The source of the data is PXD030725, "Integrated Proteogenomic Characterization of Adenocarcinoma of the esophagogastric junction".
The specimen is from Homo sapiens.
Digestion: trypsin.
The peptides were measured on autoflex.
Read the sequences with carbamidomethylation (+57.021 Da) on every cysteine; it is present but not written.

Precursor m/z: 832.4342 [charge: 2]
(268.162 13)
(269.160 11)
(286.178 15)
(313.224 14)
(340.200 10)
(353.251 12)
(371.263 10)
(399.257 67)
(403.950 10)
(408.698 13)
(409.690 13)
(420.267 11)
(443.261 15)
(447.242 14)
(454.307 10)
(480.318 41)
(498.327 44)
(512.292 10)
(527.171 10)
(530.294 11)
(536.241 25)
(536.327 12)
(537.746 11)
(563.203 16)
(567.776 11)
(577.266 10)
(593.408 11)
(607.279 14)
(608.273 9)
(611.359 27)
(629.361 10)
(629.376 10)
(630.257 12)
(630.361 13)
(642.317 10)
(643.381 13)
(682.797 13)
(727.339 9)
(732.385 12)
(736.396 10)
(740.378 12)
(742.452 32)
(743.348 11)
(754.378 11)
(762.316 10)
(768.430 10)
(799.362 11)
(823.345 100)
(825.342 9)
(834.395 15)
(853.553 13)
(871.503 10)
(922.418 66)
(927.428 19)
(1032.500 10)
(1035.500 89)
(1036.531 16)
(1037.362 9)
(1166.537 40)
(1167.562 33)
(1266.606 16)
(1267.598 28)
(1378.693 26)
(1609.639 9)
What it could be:
  VSVIVMLVSEAEMEK - very strong, 99%
Elemental formula: C72H126N16O24S2 | Monoisotopic mass: 1662.8572 Da | Precursor mass error: -2.0 ppm | Share of listed intensity explained: 51% | Backbone bonds with an ion: 8 of 14 | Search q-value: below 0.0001 | From protein: Tyrosine-protein phosphatase non-receptor type 23 (PTPN23, Q9H3S7) | Protein's organism: Homo sapiens | Precursor neutral mass: 1662.854 Da
Fragment ions: 536.241 y4; 607.279 y5; 823.345 y7; 922.418 y8; 1035.500 y9; 1166.537 y10; 1378.693 y12; 286.178 b3; 399.257 b4; 498.327 b5; 629.376 b6; 742.452 b7; 268.162 b3-H2O; 480.318 b5-H2O; 611.359 b6-H2O; 371.263 a4